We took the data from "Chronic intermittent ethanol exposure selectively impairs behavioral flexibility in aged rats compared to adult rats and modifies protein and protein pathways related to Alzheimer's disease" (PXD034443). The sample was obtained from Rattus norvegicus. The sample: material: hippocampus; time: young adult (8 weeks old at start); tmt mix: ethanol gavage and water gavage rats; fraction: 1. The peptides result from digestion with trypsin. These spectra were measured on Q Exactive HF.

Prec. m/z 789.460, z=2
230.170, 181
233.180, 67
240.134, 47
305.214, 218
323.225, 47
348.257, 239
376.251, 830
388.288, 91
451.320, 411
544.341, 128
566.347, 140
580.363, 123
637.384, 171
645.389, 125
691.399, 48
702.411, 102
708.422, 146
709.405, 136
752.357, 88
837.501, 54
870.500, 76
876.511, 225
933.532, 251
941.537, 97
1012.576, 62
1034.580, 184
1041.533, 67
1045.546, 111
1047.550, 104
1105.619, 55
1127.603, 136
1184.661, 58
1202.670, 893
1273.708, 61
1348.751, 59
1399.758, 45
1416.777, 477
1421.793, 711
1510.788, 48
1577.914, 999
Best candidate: [+304.2071]-APATGPAAADK[+304.2071]
Conf.: firm
Monoisotopic mass: 1576.9070 Da
Intensity explained: 70%
Bond coverage: 9 of 10
Source protein: Potassium/sodium hyperpolarization-activated cyclic nucleotide-gated channel 1 (Hcn1, Q9JKB0)
Protein positions: 25-35
Measured neutral mass: 1576.905 Da
Order taken from the database: P6-A7
What each peak is:
| m/z | ion |
|---|---|
| 240.134 | int(PAA) |
| 305.214 | tag ion |
| 348.257 | a1 |
| 376.251 | b1 |
| 451.320 | y1 |
| 544.341 | b3 |
| 566.347 | y2 |
| 637.384 | y3 |
| 645.389 | b4 |
| 691.399 | y4-17 |
| 702.411 | b5 |
| 708.422 | y4 |
| 870.500 | b7 |
| 876.511 | y6 |
| 933.532 | y7 |
| 941.537 | b8 |
| 1012.576 | b9 |
| 1034.580 | y8 |
| 1105.619 | y9 |
| 1127.603 | b10 |
| 1184.661 | y10-18 |
| 1202.670 | y10 |
| 1577.914 | precursor |